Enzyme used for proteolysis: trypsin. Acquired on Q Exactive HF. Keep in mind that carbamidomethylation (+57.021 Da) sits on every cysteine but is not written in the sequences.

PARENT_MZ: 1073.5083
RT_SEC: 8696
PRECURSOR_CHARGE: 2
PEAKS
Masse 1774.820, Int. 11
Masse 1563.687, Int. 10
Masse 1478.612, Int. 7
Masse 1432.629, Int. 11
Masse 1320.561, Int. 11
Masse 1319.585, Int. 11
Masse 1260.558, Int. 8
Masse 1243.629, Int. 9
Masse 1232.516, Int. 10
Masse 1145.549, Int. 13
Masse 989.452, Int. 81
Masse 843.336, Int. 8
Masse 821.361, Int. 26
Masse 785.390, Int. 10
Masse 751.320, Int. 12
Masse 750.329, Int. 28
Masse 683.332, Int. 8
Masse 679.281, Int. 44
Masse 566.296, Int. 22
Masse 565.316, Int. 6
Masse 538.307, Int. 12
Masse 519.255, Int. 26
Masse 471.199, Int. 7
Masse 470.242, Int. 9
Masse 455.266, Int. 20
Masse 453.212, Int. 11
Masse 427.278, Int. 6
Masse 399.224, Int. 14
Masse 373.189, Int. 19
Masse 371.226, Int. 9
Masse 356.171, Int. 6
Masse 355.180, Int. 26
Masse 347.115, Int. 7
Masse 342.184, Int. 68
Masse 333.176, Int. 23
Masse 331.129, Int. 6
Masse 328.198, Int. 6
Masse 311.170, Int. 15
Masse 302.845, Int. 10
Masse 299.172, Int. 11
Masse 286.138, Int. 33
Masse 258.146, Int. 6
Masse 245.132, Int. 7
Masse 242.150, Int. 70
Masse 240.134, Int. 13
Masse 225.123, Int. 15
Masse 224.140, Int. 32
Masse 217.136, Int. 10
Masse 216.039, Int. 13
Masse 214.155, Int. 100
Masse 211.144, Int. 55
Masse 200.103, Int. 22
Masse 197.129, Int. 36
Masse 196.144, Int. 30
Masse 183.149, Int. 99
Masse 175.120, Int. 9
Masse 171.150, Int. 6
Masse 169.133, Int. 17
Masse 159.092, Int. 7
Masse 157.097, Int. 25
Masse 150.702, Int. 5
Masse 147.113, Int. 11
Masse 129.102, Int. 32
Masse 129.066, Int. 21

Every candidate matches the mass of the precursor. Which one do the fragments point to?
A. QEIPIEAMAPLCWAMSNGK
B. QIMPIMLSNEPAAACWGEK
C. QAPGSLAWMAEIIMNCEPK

Pick B, QIMPIMLSNEPAAACWGEK. Matched b and y fragment ions: 1 for A, 14 for B and 2 for C.

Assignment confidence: 0.99
Labelled peaks: y1-H2O = 129.102, y1 = 147.113, imm(W) = 159.092, internal PI-CO = 183.149, internal PI = 211.144, a2 = 214.155, internal IM-CO = 217.136, b2-H2O = 224.140, b2-NH3 = 225.123, internal PAA = 240.134, b2 = 242.150, internal IM = 245.132, y2-H2O = 258.146, internal PAAA = 311.170, y3 = 333.176, internal IMP = 342.184, internal CW = 347.115, b3-H2O = 355.180, b3 = 373.189, b4-NH3 = 453.212, internal IMPI = 455.266, b4 = 470.242, internal PAAAC = 471.199, y4 = 519.255, b5-H2O = 565.316, b5-NH3 = 566.296, y5 = 679.281, y6 = 750.329, y7 = 821.361, y9 = 989.452, y11 = 1232.516, y12 = 1319.585, y13 = 1432.629, y14 = 1563.687
Looks chimeric with: GVEIIGVSMDSEFVHNAWR (2+), giving b2 = 157.097, y1 = 175.120, b3 = 286.138, b4 = 399.224, y5 = 683.332, y9 = 1145.549